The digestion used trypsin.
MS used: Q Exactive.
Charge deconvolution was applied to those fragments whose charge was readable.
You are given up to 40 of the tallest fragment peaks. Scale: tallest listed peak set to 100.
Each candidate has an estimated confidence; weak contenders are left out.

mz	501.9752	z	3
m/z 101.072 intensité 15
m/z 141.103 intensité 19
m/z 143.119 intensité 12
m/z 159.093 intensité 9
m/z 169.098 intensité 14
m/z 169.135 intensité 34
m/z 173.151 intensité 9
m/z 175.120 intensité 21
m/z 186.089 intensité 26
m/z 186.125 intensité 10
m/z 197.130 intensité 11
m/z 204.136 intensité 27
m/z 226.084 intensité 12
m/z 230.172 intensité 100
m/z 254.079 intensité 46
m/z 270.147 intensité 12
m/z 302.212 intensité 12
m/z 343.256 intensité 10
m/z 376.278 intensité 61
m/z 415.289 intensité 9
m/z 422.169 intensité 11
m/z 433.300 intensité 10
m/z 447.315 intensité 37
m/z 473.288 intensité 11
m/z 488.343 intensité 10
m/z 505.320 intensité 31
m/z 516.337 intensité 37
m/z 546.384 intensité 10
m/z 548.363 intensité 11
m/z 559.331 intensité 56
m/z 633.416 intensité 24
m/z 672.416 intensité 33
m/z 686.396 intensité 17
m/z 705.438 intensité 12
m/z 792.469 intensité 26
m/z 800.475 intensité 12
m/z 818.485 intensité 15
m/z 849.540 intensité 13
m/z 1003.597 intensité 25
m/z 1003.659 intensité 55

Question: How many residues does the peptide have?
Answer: The peptide is 10 residues long.

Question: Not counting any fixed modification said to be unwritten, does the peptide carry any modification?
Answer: Yes - a TMT 6/10/11-plex tag on K3 and a TMT 6/10/11-plex tag on K10.

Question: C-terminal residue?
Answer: That is lysine (K).

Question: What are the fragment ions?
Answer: 376.28 [y1 +K[+229.1629]]; 505.32 [y2 +E]; 705.44 [y4 +SI]; 792.47 [y5 +S]; 516.34 [b3 +TGK[+229.1629]]; 488.34 [a3]; 230.17 [cleaved tag]

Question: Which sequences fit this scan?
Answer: TGK[+229.1629]PVSSIEK[+229.1629] (prob. 99%)

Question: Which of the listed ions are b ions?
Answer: b3.

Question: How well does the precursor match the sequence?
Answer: Calculation gives m/z 501.9764, hence an error of -2.4 ppm.

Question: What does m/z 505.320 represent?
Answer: m/z 505.320 is y2: the last 2 residues (EK), charge 1+.